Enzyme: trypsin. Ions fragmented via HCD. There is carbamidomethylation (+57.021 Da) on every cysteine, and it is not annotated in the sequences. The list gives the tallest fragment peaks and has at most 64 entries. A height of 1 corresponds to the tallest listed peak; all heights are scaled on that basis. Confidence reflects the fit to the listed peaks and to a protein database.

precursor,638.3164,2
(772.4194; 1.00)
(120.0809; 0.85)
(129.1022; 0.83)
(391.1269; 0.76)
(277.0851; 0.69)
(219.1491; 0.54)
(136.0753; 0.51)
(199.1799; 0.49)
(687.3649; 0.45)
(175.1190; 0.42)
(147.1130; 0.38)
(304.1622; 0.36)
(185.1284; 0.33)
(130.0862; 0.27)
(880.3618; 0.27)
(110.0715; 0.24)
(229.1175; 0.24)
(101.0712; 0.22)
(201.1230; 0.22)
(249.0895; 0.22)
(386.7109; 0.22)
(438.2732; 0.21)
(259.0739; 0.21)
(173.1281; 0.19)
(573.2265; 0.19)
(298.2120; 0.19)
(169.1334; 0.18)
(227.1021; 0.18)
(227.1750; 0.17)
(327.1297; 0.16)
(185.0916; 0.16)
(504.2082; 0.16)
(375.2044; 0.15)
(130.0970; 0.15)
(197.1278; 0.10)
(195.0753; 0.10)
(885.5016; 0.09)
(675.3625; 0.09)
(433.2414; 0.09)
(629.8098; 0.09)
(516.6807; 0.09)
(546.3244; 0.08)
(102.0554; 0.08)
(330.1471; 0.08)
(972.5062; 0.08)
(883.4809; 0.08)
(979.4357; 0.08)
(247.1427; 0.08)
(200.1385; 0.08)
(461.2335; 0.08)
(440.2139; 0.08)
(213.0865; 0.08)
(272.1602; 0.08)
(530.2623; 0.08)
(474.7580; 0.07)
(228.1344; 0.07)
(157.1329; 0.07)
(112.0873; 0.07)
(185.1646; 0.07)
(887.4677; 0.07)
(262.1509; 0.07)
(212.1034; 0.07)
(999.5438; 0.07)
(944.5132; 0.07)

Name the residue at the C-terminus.
Lysine, written K.

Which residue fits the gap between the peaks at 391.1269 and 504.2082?
The residue matching the gap of 113.0813 is leucine or isoleucine (L/I), residue mass 113.0841.

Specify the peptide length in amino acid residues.
11 residues long.

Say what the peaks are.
{"147.1130": "y1 +K", "433.2414": "y4 +NTA", "546.3244": "y5 +I", "675.3625": "y6 +E", "772.4194": "y7 +P", "386.7109": "y7++", "885.5016": "y8 +L", "999.5438": "y9 +N", "277.0851": "b2 +M(ox)E", "391.1269": "b3 +N", "504.2082": "b4 +L", "129.1022": "y1-H2O", "130.0862": "y1-NH3", "200.1385": "y2-H2O", "201.1230": "y2-NH3", "213.0865": "b2-CH4SO", "259.0739": "b2-H2O", "327.1297": "b3-CH4SO", "440.2139": "b4-CH4SO", "249.0895": "a2", "629.8098": "precursor-NH3++", "102.0554": "immonium E"}

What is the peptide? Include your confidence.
{"M(ox)ENLPEINTAK": "near certain"}

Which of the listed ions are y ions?
y1, y4, y5, y6, y7, y8 and y9.

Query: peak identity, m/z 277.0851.
The ion observed at m/z 277.0851 is b2. It represents the first 2 residues (ME), charge 1+.

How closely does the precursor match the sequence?
m/z calculated: 638.3161. Resulting error: +0.5 ppm.